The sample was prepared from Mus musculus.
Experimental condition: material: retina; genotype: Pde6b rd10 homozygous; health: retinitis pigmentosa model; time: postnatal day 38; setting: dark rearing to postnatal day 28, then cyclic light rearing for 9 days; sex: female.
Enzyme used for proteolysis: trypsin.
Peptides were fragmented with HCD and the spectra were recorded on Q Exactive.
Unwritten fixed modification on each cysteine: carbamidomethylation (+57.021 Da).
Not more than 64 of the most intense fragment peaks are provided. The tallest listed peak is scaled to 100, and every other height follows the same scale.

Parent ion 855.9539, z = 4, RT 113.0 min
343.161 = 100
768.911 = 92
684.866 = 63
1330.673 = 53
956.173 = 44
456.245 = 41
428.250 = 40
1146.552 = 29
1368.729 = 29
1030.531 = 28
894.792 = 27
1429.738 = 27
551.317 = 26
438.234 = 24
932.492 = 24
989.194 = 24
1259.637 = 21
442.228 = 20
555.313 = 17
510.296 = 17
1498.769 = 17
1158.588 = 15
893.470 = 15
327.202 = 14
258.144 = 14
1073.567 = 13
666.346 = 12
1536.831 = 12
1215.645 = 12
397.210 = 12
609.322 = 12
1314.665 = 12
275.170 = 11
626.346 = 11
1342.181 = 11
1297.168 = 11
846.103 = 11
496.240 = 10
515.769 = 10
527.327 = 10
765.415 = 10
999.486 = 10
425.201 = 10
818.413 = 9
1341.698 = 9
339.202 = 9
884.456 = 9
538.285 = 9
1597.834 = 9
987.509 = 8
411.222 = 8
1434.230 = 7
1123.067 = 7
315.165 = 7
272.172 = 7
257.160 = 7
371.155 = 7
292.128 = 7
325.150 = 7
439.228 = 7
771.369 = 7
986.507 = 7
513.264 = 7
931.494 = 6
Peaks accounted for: y2-H2O 257.160; y2-NH3 258.144; y2 275.170; internal YQ 292.128; a3 315.165; b3-H2O 325.150; internal NLV 327.202; internal PLQ 339.202; b3 343.161; internal SDPA 371.155; a4 428.250; y3 438.234; internal DNLV 442.228; b4 456.245; y8^2+ 515.769; b5-NH3 538.285; y4 551.317; b5 555.313; b6-NH3 609.322; b6 626.346; y5 666.346; y11^2+ 684.866; y6 765.415; y13^2+ 768.911; y7 893.470; y23^3+ 894.792; y24^3+ 932.492; y25^3+ 956.173; y26^3+ 989.194; y8 1030.531; y9 1158.588; y22-NH3^2+ 1259.637; y11 1368.729
Peptide matches:
#1 LDNLVAIFDINRLGQSDPAPLQHQVDIYQK	99%
Modified residues: none | Elemental formula: C153H242N42O47 | Intensity explained: 68% | Bond coverage: 15 of 29 | Measured neutral mass: 3419.786 Da